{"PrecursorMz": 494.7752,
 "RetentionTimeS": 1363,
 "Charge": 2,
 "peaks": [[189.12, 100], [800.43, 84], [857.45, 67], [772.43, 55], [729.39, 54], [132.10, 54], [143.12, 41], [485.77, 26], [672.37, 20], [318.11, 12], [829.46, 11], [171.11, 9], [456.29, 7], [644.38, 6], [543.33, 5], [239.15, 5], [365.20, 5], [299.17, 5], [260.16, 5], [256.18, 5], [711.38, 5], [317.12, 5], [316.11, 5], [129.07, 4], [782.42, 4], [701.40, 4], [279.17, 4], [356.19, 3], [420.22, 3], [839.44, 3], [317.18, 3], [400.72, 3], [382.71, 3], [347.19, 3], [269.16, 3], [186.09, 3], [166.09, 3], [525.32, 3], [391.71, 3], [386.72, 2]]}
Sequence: VRVTSEGAGL - 99%
Elemental formula: C41H73N13O15; Calculated monoisotopic mass: 987.5349 Da; Bond coverage: 7 of 9; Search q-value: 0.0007; Organism: Homo sapiens; Stretches of unproven order: V1-R2, V3-T4
Fragment ions: [(129.07, "GA internal"), (132.10, "y_1"), (171.11, "y_2-H2O"), (186.09, "GAG internal"), (189.12, "y_2"), (239.15, "b_2-NH3"), (256.18, "b_2"), (260.16, "y_3"), (299.17, "y_4-H2O"), (317.18, "y_4"), (356.19, "b_7-H2O²⁺"), (365.20, "b_7²⁺"), (391.71, "b_8-H2O²⁺"), (400.72, "b_8²⁺"), (420.22, "b_9-H2O²⁺"), (456.29, "b_4"), (485.77, "precursor-H2O²⁺"), (525.32, "b_5-H2O"), (543.33, "b_5"), (644.38, "a_6"), (672.37, "b_6"), (701.40, "a_7"), (711.38, "b_7-H2O"), (729.39, "b_7"), (772.43, "a_8"), (782.42, "b_8-H2O"), (800.43, "b_8"), (829.46, "a_9"), (839.44, "b_9-H2O"), (857.45, "b_9")]

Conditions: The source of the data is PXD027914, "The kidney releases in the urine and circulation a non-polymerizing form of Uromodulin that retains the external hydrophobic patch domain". Origin (species): Homo sapiens. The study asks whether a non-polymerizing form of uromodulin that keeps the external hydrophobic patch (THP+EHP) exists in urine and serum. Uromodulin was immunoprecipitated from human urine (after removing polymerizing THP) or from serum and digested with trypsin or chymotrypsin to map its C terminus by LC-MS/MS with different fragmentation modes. Recorded for this sample: method: Orbitrap Fusion Lumos, chymotrypsin digest, EThcD. The protease here was chymotrypsin. Fragmented by HCD.